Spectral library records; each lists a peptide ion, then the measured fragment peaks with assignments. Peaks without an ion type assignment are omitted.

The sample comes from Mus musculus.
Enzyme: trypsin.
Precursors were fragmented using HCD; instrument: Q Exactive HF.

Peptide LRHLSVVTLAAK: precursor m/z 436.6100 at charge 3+
#1 [110.072 5] Imm-H
#2 [129.102 100] y1-H2O
#3 [130.086 60] y1-NH3
#4 [147.113 82] y1
#5 [201.123 48] y2-NH3
#6 [218.150 13] y2
#7 [253.166 6] b2-NH3
#8 [260.672 5] b4++
#9 [270.190 6] b2
#10 [289.186 18] y3
#11 [295.184 18] b5-H2O++
#12 [304.188 20] b5++
#13 [344.717 6] b6-H2O++
#14 [353.721 6] b6++
#15 [390.228 6] b3-NH3
#16 [402.271 7] y4
#17 [407.253 27] b3
#18 [444.772 7] b8-H2O++
#19 [503.319 30] y5
#20 [589.354 11] b5-H2O
#21 [602.385 21] y6
#22 [607.369 14] b5
#23 [678.439 10] a6
#24 [701.454 7] y7
#25 [706.433 14] b6
Probability correct: 99%

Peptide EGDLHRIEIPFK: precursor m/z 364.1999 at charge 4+
#1 [102.055 12] a1
#2 [110.072 12] Imm-H
#3 [120.081 18] Imm-F
#4 [129.102 38] y1-H2O
#5 [129.112 3] Imm-R
#6 [130.086 30] y1-NH3
#7 [147.113 43] y1
#8 [169.061 3] b2-H2O
#9 [173.057 2] internal GD
#10 [196.120 23] y3++
#11 [217.133 34] internal PF-CO
#12 [245.129 13] internal PF
#13 [276.171 8] y2-H2O
#14 [277.159 2] y2-NH3
#15 [284.087 3] b3-H2O
#16 [294.181 44] y2
#17 [345.669 40] b6-H2O++
#18 [347.204 2] y8+++
#19 [347.541 3] y8+++ 13C
#20 [384.900 3] y9+++
#21 [391.234 34] y3
#22 [399.234 7] internal RIE
#23 [402.213 24] b7-H2O++
#24 [411.217 11] b7++
#25 [423.245 3] y10+++
#26 [442.252 5] y11+++
#27 [451.775 2] y7++
#28 [466.733 100] b8-H2O++
#29 [520.307 7] y8++
#30 [523.275 6] b9-H2O++
#31 [534.230 6] b5-H2O
#32 [536.296 8] internal HRIE
#33 [576.850 2] y9++
#34 [690.326 13] b6-H2O
#35 [803.404 3] b7-H2O
#36 [932.459 15] b8-H2O
Probability correct: 99%

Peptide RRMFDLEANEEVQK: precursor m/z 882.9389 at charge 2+
#1 [101.072 4] Imm-Q
#2 [129.102 12] y1-H2O
#3 [147.113 11] y1
#4 [257.161 8] y2-H2O
#5 [258.143 12] y2-NH3
#6 [275.170 7] y2
#7 [374.241 9] y3
#8 [503.282 7] y4
#9 [631.798 6] b10++
#10 [689.321 15] b5-NH3
#11 [696.324 38] b11++
#12 [706.347 40] b5
#13 [737.338 9] b12-NH3++
#14 [745.862 7] b12++
#15 [746.361 18] y6
#16 [795.879 9] y13-H2O++
#17 [809.886 27] b13++
#18 [810.386 34] b13++ 13C
#19 [817.404 12] y7
#20 [873.934 30] p-H2O++
#21 [874.426 100] p-NH3++
#22 [948.472 6] b7
#23 [1059.536 40] y9
Probability correct: 99%

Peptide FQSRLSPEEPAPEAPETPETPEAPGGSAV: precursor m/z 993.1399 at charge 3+
#1 [118.086 7] y1
#2 [120.081 4] Imm-F
#3 [155.082 7] internal PG
#4 [159.076 7] internal SA
#5 [169.097 7] internal PA
#6 [189.124 14] y2
#7 [199.107 11] internal TP
#8 [212.103 13] internal PGG
#9 [227.102 32] internal PE
#10 [298.140 40] internal EPA
#11 [299.136 19] internal PGGS
#12 [310.139 5] internal PET-H2O
#13 [328.150 23] internal PET
#14 [356.144 6] internal PEE
#15 [370.172 13] internal PGGSA
#16 [395.193 6] internal EPAP
#17 [399.186 4] internal APET
#18 [466.229 4] internal PAPEA
#19 [469.238 7] y6-H2O
#20 [487.251 100] y6
#21 [524.235 7] internal PEEPA
#22 [537.763 3] b9++
#23 [554.245 6] internal PETPE
#24 [558.288 12] y7
#25 [586.291 5] b10++
#26 [621.809 5] b11++
#27 [625.283 22] internal PEAPET
#28 [632.352 4] b5
#29 [655.291 7] internal PETPET
#30 [670.339 3] b12++
#31 [719.381 21] b6
#32 [726.336 5] b13-NH3++
#33 [734.857 4] b13++
#34 [766.376 3] y9-H2O
#35 [770.370 8] b14++
#36 [784.385 16] y9
#37 [885.420 3] y10
#38 [933.948 4] b17++
#39 [945.479 9] b8
#40 [982.460 5] b18++
#41 [1046.523 5] a9
#42 [1074.519 33] b9
#43 [1089.009 4] b20-NH3++
#44 [1097.514 6] b20++
#45 [1111.544 9] y12
#46 [1214.611 6] a11
#47 [1225.581 3] b11-NH3
#48 [1237.077 3] b23-H2O++
#49 [1242.608 39] b11
#50 [1246.075 8] b23++
#51 [1438.673 7] y15
#52 [1468.697 7] b13
#53 [1539.754 16] b14
#54 [1866.856 5] b17
Probability correct: 99%

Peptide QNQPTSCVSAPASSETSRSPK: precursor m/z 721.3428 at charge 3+
#1 [101.071 17] a1
#2 [141.102 3] internal AP-CO
#3 [147.113 2] y1
#4 [169.097 6] internal AP
#5 [171.113 7] internal PT-CO
#6 [181.097 3] internal PT-H2O
#7 [199.108 6] internal PT
#8 [225.099 13] b2-H2O
#9 [226.082 33] b2-NH3
#10 [238.119 2] internal SAP-H2O
#11 [243.109 36] b2
#12 [244.166 5] y2
#13 [256.128 3] internal SAP
#14 [290.117 3] internal SCV
#15 [338.191 2] y6++
#16 [353.156 16] b3-H2O
#17 [354.139 19] b3-NH3
#18 [371.169 19] b3
#19 [389.147 6] internal PTSC
#20 [488.221 5] internal PTSCV
#21 [489.750 5] y9++
#22 [564.785 6] y11-H2O++
#23 [573.790 38] y11++
#24 [597.956 14] y18+++
#25 [609.312 10] y12++
#26 [652.825 23] y13++
#27 [675.377 8] y6
#28 [702.364 11] y14++
#29 [715.344 24] p-H2O+++
#30 [741.296 4] b7-H2O
#31 [753.858 16] y15++
#32 [754.367 18] y15++ 13C
#33 [788.377 3] y16-H2O++
#34 [797.379 28] y16++
#35 [804.413 3] y7
#36 [847.905 24] y17++
#37 [887.422 8] y18-H2O++
#38 [891.458 7] y8
#39 [896.430 100] y18++
#40 [927.398 5] b9-H2O
#41 [928.389 4] b9-NH3
#42 [951.446 8] y19-H2O++
#43 [951.949 17] y19-NH3++
#44 [960.461 6] y19++
#45 [978.483 12] y9
#46 [998.438 7] b10-H2O
#47 [1049.514 4] y10
#48 [1050.520 5] y10 13C
#49 [1146.576 49] y11
#50 [1217.612 8] y12
#51 [1304.644 14] y13
Probability correct: 99%

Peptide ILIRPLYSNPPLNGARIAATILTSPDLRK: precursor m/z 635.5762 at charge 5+
#1 [136.076 31] Imm-Y
#2 [147.112 4] y1
#3 [183.149 5] internal PL-CO
#4 [199.180 51] a2
#5 [202.082 6] internal SN
#6 [211.144 4] internal PL
#7 [227.175 27] b2
#8 [288.202 7] b5-H2O++
#9 [314.692 29] y5++
#10 [358.208 18] y6++
#11 [408.733 11] y7++
#12 [416.297 46] y3
#13 [435.284 5] b7++
#14 [465.276 8] y8++
#15 [478.801 4] b8++
#16 [496.360 7] b4
#17 [526.811 24] b9-H2O++
#18 [531.322 8] y4
#19 [628.377 57] y5
#20 [669.727 17] y19+++
#21 [678.503 4] a6
#22 [702.079 100] y20+++
#23 [706.498 25] b6
#24 [715.408 36] y6
#25 [737.922 10] b13-NH3++
#26 [816.456 62] y7
#27 [841.560 5] a7
#28 [869.559 17] b7
#29 [899.020 4] y17++
#30 [899.524 6] y17++ 13C
#31 [929.540 21] y8
#32 [938.581 12] b8-H2O
#33 [956.590 19] b8
#34 [1004.090 22] y19++
#35 [1042.637 8] a9
#36 [1052.615 9] y20++
#37 [1058.111 13] b20-NH3++
#38 [1066.619 13] b20++
#39 [1070.635 30] b9
#40 [1114.648 4] b21-NH3++
#41 [1123.162 4] b21++
Probability correct: 99%